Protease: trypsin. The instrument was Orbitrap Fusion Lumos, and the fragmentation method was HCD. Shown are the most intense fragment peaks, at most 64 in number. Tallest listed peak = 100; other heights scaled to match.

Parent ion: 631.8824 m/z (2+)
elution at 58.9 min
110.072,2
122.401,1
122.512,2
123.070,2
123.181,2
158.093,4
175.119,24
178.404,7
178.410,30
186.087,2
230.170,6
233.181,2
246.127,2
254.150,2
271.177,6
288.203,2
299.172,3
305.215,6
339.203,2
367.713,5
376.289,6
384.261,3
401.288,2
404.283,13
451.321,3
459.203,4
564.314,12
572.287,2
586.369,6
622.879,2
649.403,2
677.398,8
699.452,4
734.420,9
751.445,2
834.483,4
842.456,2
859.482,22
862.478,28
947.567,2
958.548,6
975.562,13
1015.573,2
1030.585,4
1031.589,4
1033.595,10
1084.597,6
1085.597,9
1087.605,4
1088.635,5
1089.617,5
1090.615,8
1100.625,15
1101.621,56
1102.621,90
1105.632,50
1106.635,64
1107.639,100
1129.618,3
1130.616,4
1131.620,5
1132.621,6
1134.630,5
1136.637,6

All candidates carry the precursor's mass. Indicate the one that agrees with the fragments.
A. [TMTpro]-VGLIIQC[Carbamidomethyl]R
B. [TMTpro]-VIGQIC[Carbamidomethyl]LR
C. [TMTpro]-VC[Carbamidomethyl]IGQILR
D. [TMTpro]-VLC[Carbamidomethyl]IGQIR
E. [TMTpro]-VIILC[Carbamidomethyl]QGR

[TMTpro]-VC[Carbamidomethyl]IGQILR, labeled C. The counts of b and y ions that match are 4 for A, 6 for B, 12 for C, 8 for D and 4 for E.

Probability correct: 99%
Ions assigned: 158.093 (y1-NH3) | 175.119 (y1) | 271.177 (y2-NH3) | 288.203 (y2) | 299.172 (int IGQ) | 305.215 (intact tag) | 376.289 (a1) | 384.261 (y3-NH3) | 401.288 (y3) | 404.283 (b1) | 459.203 (int C[Carbamidomethyl]IGQ) | 564.314 (b2) | 586.369 (y5) | 622.879 (p-H2O++) | 649.403 (a3) | 677.398 (b3) | 699.452 (y6) | 734.420 (b4) | 834.483 (a5) | 842.456 (y7-NH3) | 859.482 (y7) | 862.478 (b5) | 947.567 (a6) | 975.562 (b6)